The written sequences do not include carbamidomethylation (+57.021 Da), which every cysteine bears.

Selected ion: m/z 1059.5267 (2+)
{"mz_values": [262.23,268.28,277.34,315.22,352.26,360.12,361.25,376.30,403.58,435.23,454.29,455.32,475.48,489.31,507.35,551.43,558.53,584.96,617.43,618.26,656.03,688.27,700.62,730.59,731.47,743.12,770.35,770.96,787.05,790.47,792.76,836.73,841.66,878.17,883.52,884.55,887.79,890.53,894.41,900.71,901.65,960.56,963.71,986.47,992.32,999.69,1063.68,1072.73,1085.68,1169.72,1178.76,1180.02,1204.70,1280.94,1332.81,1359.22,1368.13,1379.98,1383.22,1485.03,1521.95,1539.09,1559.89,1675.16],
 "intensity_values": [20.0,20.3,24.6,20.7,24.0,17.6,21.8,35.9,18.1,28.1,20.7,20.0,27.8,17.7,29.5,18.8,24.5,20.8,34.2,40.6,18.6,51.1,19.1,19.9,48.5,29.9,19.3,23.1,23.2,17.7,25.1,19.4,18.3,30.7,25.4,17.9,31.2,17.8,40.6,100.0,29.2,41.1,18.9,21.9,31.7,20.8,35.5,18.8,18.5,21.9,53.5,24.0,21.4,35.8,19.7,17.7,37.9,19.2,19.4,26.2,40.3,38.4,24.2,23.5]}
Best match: DTFAAQGTQLVVPADEATQR
Chance of being right: 90%
Monoisotopic mass: 2117.0389 Da; Precursor mass error: -0.0 ppm; Share of listed intensity explained: 17%; Bond coverage: 9 of 19; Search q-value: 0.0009; Source protein: ATP-grasp domain-containing protein (DR_2213, Q9RSB2); Location: 93-112; Residues whose order the peaks leave open: D1-F3, A5-Q6, G7-T8, Q9-L10, A14-E16, A17-R20
Interpreted peaks:
* 435.23 = b4
* 475.48 = y4
* 617.43 = b6-NH3
* 743.12 = y14++
* 790.47 = y7
* 792.76 = b8
* 878.17 = y17++
* 887.79 = y8
* 986.47 = y9
* 1085.68 = y10
* 1485.03 = y14

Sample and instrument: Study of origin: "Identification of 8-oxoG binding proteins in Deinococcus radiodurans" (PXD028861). Sampled organism(s): Deinococcus radiodurans R1 = ATCC 13939 = DSM 20539. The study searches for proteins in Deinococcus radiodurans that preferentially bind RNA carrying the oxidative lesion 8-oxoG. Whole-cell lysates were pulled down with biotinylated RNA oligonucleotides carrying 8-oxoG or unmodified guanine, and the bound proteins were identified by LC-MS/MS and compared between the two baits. Conditions of this sample: strain: R1 (ATCC 13939); material: whole-cell lysate; genotype: wild type; treatment: 8-oxoG-modified RNA bait; medium: TGY; time: harvested at OD600 0.8; extract: RNA affinity pull-down eluate. Proteolytic enzyme: trypsin. The data were collected using HCD fragmentation. Fragment masses are of low resolution, good to about 0.5 m/z.